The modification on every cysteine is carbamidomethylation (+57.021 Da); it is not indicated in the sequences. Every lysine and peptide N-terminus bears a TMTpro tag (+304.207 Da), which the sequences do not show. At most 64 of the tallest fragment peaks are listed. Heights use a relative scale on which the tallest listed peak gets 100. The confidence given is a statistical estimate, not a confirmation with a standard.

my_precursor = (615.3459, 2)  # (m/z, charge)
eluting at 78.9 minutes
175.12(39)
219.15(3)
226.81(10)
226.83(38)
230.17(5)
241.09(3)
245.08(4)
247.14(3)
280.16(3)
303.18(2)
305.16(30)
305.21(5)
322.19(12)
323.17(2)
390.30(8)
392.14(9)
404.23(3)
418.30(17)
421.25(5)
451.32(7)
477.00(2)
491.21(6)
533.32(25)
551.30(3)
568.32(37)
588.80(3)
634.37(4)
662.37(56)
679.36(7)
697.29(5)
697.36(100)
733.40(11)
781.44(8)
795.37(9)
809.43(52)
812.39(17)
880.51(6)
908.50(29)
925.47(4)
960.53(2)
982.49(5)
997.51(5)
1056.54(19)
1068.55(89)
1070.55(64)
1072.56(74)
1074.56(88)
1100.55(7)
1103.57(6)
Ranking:
  IDEFVFR	more likely than not
  LDEFVFR	less likely
The sequence fits with Ile and with Leu.
Precursor neutral mass: 1228.677 Da
Peak annotations (best match): 697.36 y5; 662.37 b3; 809.43 b4; 175.12 y1; 568.32 y4; 305.16 y2-NH3; 908.50 b5; 533.32 b2; 812.39 y6; 418.30 b1; 322.19 y2; 392.14 int. DEF; 795.37 y6-NH3; 781.44 a4; 390.30 a1; 679.36 y5-H2O; 491.21 int. DEFV; 880.51 a5; 305.21 cleaved tag; 421.25 y3; 245.08 int. DE; 634.37 a3; 404.23 y3-NH3; 247.14 int. FV; 551.30 y4-NH3; 219.15 int. FV-CO

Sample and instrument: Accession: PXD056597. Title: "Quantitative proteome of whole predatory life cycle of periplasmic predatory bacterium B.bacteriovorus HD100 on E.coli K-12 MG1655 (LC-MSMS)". Taxonomy: Bdellovibrio bacteriovorus HD100. Sample details: strain: HD100 and K-12 MG1655; material: cell pellet; genotype: wild type; medium: Ca/HEPES buffer. The protease used was trypsin. Acquired on Orbitrap Fusion Lumos.